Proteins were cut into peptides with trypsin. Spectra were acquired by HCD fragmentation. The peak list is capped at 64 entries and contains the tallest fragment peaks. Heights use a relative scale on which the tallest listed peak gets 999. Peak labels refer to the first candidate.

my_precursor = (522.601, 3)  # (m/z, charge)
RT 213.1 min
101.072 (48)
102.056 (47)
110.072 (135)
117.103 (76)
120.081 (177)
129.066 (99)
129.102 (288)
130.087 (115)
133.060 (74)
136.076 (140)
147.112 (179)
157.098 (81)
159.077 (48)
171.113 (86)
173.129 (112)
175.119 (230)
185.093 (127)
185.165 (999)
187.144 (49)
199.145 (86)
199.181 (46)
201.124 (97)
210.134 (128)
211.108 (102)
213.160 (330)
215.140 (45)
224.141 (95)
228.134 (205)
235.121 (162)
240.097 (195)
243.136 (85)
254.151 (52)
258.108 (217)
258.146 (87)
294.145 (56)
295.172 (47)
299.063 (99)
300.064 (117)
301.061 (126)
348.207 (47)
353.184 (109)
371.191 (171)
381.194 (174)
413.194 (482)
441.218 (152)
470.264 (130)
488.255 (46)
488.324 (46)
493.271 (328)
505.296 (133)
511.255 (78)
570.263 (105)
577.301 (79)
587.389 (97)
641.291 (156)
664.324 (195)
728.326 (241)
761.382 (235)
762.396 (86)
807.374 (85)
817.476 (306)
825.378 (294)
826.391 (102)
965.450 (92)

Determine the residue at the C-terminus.
Lysine, symbol K.

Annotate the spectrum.
147.112 y1, 294.145 y2, 441.218 y3, 570.263 y4, 641.291 y5, 728.326 y6, 825.378 y7, 413.194 y7^2, 213.160 b2, 470.264 b4, 129.102 y1-18, 130.087 y1-17, 577.301 y5-64, 664.324 y6-64, 761.382 y7-64, 807.374 y7-18, 381.194 y7-64^2, 965.450 y9-18, 185.165 a2, 353.184 internal IEQ-18, 371.191 internal IEQ, 101.072 immonium Q, 102.056 immonium E, 120.081 immonium F

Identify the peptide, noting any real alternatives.
1) VIEQLGTPSAEFM[Oxidation]K: 99%

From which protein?
Mitogen-activated protein kinase 9 (MAPK9, P45984), residues 237 to 250.